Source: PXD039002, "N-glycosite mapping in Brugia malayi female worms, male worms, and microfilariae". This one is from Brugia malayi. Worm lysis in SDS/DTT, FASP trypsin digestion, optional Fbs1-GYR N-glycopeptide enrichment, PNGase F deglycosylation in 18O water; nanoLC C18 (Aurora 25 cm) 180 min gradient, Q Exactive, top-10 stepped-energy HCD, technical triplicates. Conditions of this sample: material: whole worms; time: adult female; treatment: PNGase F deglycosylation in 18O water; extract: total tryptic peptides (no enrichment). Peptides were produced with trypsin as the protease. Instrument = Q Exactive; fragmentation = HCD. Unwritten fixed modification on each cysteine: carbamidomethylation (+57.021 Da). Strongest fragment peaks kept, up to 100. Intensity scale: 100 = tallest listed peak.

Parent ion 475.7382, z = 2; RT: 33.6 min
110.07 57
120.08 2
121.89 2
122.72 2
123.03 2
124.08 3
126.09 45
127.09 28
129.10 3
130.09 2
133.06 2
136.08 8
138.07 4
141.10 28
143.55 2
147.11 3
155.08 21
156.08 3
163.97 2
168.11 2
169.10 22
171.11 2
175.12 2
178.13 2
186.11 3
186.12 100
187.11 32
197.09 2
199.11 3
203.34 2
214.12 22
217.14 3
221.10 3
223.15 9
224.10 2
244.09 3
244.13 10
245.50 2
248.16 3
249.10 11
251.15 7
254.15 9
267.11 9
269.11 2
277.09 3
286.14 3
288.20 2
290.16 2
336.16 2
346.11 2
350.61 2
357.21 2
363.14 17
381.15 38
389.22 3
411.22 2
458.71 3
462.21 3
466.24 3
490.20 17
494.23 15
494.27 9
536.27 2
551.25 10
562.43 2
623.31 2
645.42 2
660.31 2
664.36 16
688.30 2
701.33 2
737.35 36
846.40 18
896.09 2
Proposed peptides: {"NVNEHIGPA": "confident"}
Modified residues: none; Chemical formula: C40H63N13O14; Error: +0.1 ppm; Bond coverage: 6 of 8; Observed mass: 949.462 Da
Peak labels: 187.11 = y2; 244.13 = y3; 357.21 = y4; 494.27 = y5; 623.31 = y6; 737.35 = y7; 214.12 = b2; 169.10 = y2-18; 197.09 = b2-17; 186.12 = a2; 363.14 = int(NEH-18); 381.15 = int(NEH); 494.23 = int(NEHI); 110.07 = imm H